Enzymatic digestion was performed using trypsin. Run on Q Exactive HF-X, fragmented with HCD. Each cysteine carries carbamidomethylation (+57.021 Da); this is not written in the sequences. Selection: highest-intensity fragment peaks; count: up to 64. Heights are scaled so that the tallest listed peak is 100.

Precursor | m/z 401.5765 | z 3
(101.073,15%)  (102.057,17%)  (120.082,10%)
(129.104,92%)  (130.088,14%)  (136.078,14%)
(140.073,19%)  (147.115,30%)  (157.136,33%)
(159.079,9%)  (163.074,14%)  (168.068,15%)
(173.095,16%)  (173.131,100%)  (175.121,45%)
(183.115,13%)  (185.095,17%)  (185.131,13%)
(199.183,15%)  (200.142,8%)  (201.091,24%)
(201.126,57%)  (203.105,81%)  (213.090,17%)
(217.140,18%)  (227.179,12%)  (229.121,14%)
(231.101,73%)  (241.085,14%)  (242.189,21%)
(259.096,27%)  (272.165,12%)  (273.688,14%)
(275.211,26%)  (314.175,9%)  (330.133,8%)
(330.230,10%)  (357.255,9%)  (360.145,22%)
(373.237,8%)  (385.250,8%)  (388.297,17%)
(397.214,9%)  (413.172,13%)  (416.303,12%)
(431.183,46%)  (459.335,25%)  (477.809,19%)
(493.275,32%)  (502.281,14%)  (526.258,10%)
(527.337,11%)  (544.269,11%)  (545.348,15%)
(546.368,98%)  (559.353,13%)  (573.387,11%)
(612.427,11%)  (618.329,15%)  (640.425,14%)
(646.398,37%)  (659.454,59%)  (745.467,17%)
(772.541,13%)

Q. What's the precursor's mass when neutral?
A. 1201.708 Da; that is (m/z − 1.00728) times 3.

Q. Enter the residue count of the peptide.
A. Its length is 11 residues.

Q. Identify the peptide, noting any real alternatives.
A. TEEAILSALKK (prob. 99%)

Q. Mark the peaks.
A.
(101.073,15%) [none]  (102.057,17%) [immonium E]  (120.082,10%) [none]
(129.104,92%) [y1-18]  (130.088,14%) [y1-17]  (136.078,14%) [none]
(140.073,19%) [none]  (147.115,30%) [y1]  (157.136,33%) [none]
(159.079,9%) [none]  (163.074,14%) [none]  (168.068,15%) [none]
(173.095,16%) [none]  (173.131,100%) [none]  (175.121,45%) [none]
(183.115,13%) [none]  (185.095,17%) [none]  (185.131,13%) [none]
(199.183,15%) [none]  (200.142,8%) [none]  (201.091,24%) [none]
(201.126,57%) [none]  (203.105,81%) [a2]  (213.090,17%) [b2-18]
(217.140,18%) [none]  (227.179,12%) [none]  (229.121,14%) [none]
(231.101,73%) [b2]  (241.085,14%) [none]  (242.189,21%) [none]
(259.096,27%) [none]  (272.165,12%) [int. LSA]  (273.688,14%) [y5(2+)]
(275.211,26%) [y2]  (314.175,9%) [int. EAI]  (330.133,8%) [int. EEA]
(330.230,10%) [y6(2+)]  (357.255,9%) [none]  (360.145,22%) [b3]
(373.237,8%) [none]  (385.250,8%) [int. AILS]  (388.297,17%) [y3]
(397.214,9%) [none]  (413.172,13%) [b4-18]  (416.303,12%) [none]
(431.183,46%) [b4]  (459.335,25%) [y4]  (477.809,19%) [y9-18(2+)]
(493.275,32%) [none]  (502.281,14%) [none]  (526.258,10%) [b5-18]
(527.337,11%) [none]  (544.269,11%) [b5]  (545.348,15%) [none]
(546.368,98%) [y5]  (559.353,13%) [none]  (573.387,11%) [none]
(612.427,11%) [none]  (618.329,15%) [none]  (640.425,14%) [none]
(646.398,37%) [none]  (659.454,59%) [y6]  (745.467,17%) [none]
(772.541,13%) [y7]